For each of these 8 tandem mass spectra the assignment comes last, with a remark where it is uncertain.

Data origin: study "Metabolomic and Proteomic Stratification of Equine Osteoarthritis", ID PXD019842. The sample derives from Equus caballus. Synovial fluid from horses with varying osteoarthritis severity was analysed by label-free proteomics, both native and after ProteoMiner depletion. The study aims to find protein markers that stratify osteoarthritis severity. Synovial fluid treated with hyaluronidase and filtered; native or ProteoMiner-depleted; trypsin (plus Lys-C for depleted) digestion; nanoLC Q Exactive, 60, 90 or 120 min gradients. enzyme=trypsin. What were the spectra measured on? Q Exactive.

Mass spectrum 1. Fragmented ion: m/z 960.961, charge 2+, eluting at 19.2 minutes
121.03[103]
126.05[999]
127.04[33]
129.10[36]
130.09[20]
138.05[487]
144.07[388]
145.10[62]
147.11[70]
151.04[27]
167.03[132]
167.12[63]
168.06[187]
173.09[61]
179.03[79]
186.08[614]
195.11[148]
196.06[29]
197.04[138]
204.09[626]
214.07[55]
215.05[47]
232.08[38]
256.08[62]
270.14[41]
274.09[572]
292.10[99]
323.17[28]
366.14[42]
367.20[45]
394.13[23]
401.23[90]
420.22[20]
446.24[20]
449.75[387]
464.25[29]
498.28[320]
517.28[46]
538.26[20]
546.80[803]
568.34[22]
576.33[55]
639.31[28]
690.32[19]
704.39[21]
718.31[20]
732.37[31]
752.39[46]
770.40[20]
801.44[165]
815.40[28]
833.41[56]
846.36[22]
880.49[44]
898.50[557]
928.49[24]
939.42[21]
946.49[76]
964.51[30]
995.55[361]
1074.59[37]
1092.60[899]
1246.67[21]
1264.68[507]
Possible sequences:
1. TAPPPPGASQTIK, carrying O-linked sugar of composition HexNAc1Hex1NeuAc1 (+656.228 Da) at an undetermined site | 90%
Annotation: 129.10 = y1-H2O | 130.09 = y1-NH3 | 138.05 = HexNAc fragment | 144.07 = HexNAc fragment | 145.10 = a2 | 147.11 = y1 | 167.12 = PP-CO internal | 168.06 = HexNAc-2H2O | 173.09 = b2 | 186.08 = HexNAc-H2O | 195.11 = PP internal | 204.09 = HexNAc | 270.14 = b3 | 274.09 = NeuAc-H2O | 292.10 = NeuAc | 323.17 = PPGA internal | 366.14 = HexHexNAc | 367.20 = b4 | 401.23 = y8^2+ | 420.22 = PPPGA internal | 446.24 = b5-H2O | 449.75 = y9^2+ | 464.25 = b5 | 498.28 = y10^2+ | 517.28 = PPPPGA internal | 538.26 = PPGASQ internal | 546.80 = y11^2+ | 576.33 = y5 | 704.39 = y7 | 801.44 = y8 | 880.49 = y9-H2O | 898.50 = y9 | 995.55 = y10 | 1074.59 = y11-H2O | 1092.60 = y11 | 1264.68 = Y0

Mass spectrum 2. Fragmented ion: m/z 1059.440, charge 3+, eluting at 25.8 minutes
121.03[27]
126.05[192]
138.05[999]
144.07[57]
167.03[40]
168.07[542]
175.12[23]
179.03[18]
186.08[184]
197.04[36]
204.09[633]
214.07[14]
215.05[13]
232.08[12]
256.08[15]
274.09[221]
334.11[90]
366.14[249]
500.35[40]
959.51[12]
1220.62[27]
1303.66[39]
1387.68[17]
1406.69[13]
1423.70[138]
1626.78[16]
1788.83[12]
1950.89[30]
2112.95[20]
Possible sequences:
1. NFTENDLLVR plus an N-glycan near 1955 Da; its composition is open, taking the precursor as the M+1 isotope peak | 90%
Annotation: 138.05 = HexNAc fragment | 144.07 = HexNAc fragment | 168.07 = HexNAc-2H2O | 175.12 = y1 | 186.08 = HexNAc-H2O | 204.09 = HexNAc | 274.09 = NeuAc-H2O | 366.14 = HexHexNAc | 500.35 = y4 | 959.51 = y8 | 1220.62 = Y0 | 1423.70 = Y1 | 1626.78 = Y2 | 1788.83 = Y3 | 1950.89 = Y4 | 2112.95 = Y5

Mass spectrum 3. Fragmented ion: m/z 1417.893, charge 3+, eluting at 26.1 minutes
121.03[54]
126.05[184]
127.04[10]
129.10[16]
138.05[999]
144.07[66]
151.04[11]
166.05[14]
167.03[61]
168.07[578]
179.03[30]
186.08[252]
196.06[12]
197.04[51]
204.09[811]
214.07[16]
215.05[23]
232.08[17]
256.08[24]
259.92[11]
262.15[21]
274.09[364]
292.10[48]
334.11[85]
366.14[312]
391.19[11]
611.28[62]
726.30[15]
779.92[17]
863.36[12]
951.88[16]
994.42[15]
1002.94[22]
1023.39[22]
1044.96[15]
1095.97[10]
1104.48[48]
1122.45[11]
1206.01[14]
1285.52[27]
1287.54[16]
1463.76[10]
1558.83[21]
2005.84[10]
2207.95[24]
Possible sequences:
1. LN(HexNAc5Hex4NeuAc2)YTLDYVC(cam)HDGYESR with an M+1 precursor | 90%
PTMs: an N-glycan of composition HexNAc5Hex4NeuAc2 on N2 and carbamidomethylation on C9
Chemical formula: C173H264N30O91S
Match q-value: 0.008
Annotation: 138.05 = HexNAc fragment | 144.07 = HexNAc fragment | 168.07 = HexNAc-2H2O | 186.08 = HexNAc-H2O | 204.09 = HexNAc | 262.15 = y2 | 274.09 = NeuAc-H2O | 292.10 = NeuAc | 366.14 = HexHexNAc | 391.19 = b3 | 611.28 = y5 | 726.30 = y6 | 863.36 = y7 | 1002.94 = Y0^2+ | 1023.39 = y8 | 1104.48 = Y1^2+ | 1122.45 = y9 | 1206.01 = Y2^2+ | 1285.52 = y10 | 2207.95 = Y1

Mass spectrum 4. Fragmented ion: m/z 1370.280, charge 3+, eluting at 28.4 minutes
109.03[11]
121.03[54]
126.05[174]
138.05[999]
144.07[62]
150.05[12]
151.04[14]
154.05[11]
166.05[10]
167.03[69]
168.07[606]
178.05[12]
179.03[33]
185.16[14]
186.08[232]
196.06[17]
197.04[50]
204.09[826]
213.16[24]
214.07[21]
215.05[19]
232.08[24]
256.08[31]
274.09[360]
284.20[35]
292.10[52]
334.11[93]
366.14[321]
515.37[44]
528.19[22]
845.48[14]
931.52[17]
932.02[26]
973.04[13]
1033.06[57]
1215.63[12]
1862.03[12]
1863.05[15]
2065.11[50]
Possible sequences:
1. VLAITYLN(HexNAc5Hex4NeuAc2)ESQDLRVK with an M+1 precursor | 90%
PTMs: an N-glycan of composition HexNAc5Hex4NeuAc2 on N8
Chemical formula: C169H279N29O87
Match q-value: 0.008
Annotation: 138.05 = HexNAc fragment | 144.07 = HexNAc fragment | 168.07 = HexNAc-2H2O | 185.16 = a2 | 186.08 = HexNAc-H2O | 204.09 = HexNAc | 213.16 = b2 | 274.09 = NeuAc-H2O | 284.20 = b3 | 292.10 = NeuAc | 366.14 = HexHexNAc | 515.37 = y4 | 528.19 = Hex2HexNAc | 845.48 = y7 | 931.52 = Y0^2+ | 932.02 = Y0^2+ isotope | 1033.06 = Y1^2+ | 1215.63 = b11-NH3 | 1862.03 = Y0 | 1863.05 = Y0 isotope | 2065.11 = Y1

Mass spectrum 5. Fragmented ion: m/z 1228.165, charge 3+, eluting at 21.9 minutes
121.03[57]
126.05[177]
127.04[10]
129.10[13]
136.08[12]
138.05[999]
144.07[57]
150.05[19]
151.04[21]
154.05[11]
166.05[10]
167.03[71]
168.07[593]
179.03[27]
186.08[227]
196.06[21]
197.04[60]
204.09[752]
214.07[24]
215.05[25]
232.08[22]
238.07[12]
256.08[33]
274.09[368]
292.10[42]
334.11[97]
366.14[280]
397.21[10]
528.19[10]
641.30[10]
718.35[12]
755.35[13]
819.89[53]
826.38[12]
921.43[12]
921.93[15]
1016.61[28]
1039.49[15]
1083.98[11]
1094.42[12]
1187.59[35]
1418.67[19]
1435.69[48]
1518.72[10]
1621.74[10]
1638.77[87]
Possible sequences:
1. IEFNHNAN(HexNAc5Hex4NeuAc2)VSYK with an M+1 precursor | 90%
PTMs: an N-glycan of composition HexNAc5Hex4NeuAc2 on N8
Chemical formula: C150H233N25O81
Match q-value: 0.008
Annotation: 129.10 = y1-H2O | 136.08 = imm Y | 138.05 = HexNAc fragment | 144.07 = HexNAc fragment | 168.07 = HexNAc-2H2O | 186.08 = HexNAc-H2O | 204.09 = HexNAc | 274.09 = NeuAc-H2O | 292.10 = NeuAc | 366.14 = HexHexNAc | 397.21 = y3 | 528.19 = Hex2HexNAc | 641.30 = b5 | 718.35 = Y0^2+ | 755.35 = b6 | 819.89 = Y1^2+ | 826.38 = b7 | 921.43 = Y2^2+ | 921.93 = Y2^2+ isotope | 1039.49 = b9 | 1435.69 = Y0 | 1638.77 = Y1

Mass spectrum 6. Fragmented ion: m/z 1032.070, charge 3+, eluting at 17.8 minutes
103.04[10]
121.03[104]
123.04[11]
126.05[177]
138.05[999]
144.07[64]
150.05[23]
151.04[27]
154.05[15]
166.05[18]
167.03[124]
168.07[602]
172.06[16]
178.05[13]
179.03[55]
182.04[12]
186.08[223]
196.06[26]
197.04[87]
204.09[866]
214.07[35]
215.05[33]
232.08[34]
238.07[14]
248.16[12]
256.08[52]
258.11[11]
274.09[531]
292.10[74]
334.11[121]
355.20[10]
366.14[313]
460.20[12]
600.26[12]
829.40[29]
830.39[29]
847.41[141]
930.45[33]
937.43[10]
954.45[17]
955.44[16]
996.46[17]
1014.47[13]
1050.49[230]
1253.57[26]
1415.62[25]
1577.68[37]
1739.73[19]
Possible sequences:
1. EGALN(HexNAc5Hex4NeuAc2)DTK with an M+1 precursor | 90%
PTMs: an N-glycan of composition HexNAc5Hex4NeuAc2 on N5
Chemical formula: C120H197N17O76
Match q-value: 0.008
Annotation: 138.05 = HexNAc fragment | 144.07 = HexNAc fragment | 168.07 = HexNAc-2H2O | 186.08 = HexNAc-H2O | 204.09 = HexNAc | 248.16 = y2 | 258.11 = b3 | 274.09 = NeuAc-H2O | 292.10 = NeuAc | 366.14 = HexHexNAc | 460.20 = y4-NH3 | 600.26 = b6 | 847.41 = Y0 | 1050.49 = Y1 | 1253.57 = Y2 | 1415.62 = Y3 | 1577.68 = Y4 | 1739.73 = Y5

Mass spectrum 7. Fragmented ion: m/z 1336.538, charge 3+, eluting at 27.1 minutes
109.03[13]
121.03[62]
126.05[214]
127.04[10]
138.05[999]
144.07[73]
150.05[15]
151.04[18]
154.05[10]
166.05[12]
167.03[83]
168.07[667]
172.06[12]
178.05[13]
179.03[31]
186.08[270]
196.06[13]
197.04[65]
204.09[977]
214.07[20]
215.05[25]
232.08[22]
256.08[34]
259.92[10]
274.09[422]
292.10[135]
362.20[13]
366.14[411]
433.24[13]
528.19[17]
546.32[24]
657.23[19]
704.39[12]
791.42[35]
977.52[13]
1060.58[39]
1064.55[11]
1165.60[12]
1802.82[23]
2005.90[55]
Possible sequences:
1. DFN(HexNAc4Hex5NeuAc2)C(cam)TTSSVSSALANTK | 90%
PTMs: an N-glycan of composition HexNAc4Hex5NeuAc2 on N3 and carbamidomethylation on C4
Chemical formula: C157H255N27O91S
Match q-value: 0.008
Annotation: 138.05 = HexNAc fragment | 144.07 = HexNAc fragment | 168.07 = HexNAc-2H2O | 186.08 = HexNAc-H2O | 204.09 = HexNAc | 274.09 = NeuAc-H2O | 292.10 = NeuAc | 362.20 = y3 | 366.14 = HexHexNAc | 433.24 = y4 | 528.19 = Hex2HexNAc | 546.32 = y5 | 657.23 = HexHexNAcNeuAc | 704.39 = y7 | 791.42 = y8 | 977.52 = y10 | 1064.55 = y11 | 1165.60 = y12 | 1802.82 = Y0 | 2005.90 = Y1

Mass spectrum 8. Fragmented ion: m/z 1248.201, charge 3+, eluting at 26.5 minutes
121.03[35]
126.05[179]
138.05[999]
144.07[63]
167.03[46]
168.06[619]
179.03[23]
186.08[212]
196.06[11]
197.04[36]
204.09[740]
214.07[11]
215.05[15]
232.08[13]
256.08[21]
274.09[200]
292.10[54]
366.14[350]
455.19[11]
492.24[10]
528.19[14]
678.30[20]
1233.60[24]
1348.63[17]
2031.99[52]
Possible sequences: not identified